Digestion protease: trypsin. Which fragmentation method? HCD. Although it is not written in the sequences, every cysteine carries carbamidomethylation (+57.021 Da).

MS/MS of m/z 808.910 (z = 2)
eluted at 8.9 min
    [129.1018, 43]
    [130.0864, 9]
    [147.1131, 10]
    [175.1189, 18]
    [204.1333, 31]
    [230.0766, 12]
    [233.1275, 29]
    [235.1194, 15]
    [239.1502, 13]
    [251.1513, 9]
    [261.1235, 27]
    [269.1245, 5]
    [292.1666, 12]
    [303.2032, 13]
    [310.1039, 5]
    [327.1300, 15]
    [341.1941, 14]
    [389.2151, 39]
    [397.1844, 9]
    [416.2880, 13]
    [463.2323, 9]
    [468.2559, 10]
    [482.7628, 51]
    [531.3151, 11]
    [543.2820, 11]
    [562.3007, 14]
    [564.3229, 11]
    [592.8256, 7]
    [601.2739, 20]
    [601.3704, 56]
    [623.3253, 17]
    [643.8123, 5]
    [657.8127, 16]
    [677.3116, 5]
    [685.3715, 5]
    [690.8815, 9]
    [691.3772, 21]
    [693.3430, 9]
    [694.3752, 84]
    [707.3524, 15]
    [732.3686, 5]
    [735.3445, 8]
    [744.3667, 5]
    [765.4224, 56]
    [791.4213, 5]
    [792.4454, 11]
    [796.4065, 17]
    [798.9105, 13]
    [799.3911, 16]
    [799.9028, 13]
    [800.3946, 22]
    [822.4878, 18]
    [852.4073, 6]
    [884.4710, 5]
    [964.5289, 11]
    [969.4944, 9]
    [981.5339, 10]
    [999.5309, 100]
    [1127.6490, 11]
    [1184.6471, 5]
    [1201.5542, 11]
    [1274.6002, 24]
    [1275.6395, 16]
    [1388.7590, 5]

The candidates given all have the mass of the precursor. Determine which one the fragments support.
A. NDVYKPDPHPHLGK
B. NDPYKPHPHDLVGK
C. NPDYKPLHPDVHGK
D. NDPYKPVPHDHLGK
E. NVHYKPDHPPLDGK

The answer is B, NDPYKPHPHDLVGK.

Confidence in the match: 0.99
Peaks accounted for:
147.1131	y1
204.1333	y2
303.2032	y3
416.2880	y4
531.3151	y5
765.4224	y7
999.5309	y9
1127.6490	y10
564.3229	y10^2
694.3752	y12^2
230.0766	b2
327.1300	b3
852.4073	b7
1201.5542	b10
601.2739	b10^2
657.8127	b11^2
707.3524	b12^2
129.1018	y1-H2O
130.0864	y1-NH3
884.4710	y8-H2O
981.5339	y9-H2O
685.3715	y12-H2O^2
310.1039	b3-NH3
799.9028	prec-H2O^2
800.3946	prec-NH3^2
233.1275	internal PY-CO
235.1194	internal PH
261.1235	internal PY
292.1666	internal YK
463.2323	internal PHDL
562.3007	internal PHDLV